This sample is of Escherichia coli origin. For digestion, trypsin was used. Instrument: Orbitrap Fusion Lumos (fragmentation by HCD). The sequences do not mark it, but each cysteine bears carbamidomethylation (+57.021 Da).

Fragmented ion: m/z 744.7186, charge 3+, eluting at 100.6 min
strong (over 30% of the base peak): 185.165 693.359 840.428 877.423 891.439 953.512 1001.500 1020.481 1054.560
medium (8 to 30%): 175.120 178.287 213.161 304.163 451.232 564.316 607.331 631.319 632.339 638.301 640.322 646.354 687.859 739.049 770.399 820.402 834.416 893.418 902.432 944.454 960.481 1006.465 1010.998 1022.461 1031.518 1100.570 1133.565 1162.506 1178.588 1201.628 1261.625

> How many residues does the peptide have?
Residues: 21.

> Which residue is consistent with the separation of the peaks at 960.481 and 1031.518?
The match is alanine (A): gap 71.037, residue mass 71.037.

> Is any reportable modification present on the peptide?
No modifications to list.

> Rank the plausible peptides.
#1 VIAGFAGGTADAFTLFELFER (0.99)

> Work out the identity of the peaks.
[(175.120, "y1+ +R"), (304.163, "y2+ +E"), (451.232, "y3+ +F"), (564.316, "y4+ +L"), (693.359, "y5+ +E"), (840.428, "y6+ +F"), (953.512, "y7+ +L"), (1054.560, "y8+ +T"), (1201.628, "y9+ +F"), (213.161, "b2+ +VI"), (960.481, "b11+"), (1031.518, "b12+ +A"), (1178.588, "b13+ +F"), (1001.500, "y19-H2O++"), (1261.625, "b14-H2O+"), (185.165, "a2+"), (739.049, "precursor-NH3+++")]
Further peaks fit a co-eluting peptide: VLYFESYVVIEGGM[Oxidation]TNLER, charge 3, m/z 745.71; its peaks: y5+ 632.339, y8+ 893.418, b7+ 902.432, y9+ 1022.461, b9+ 1100.570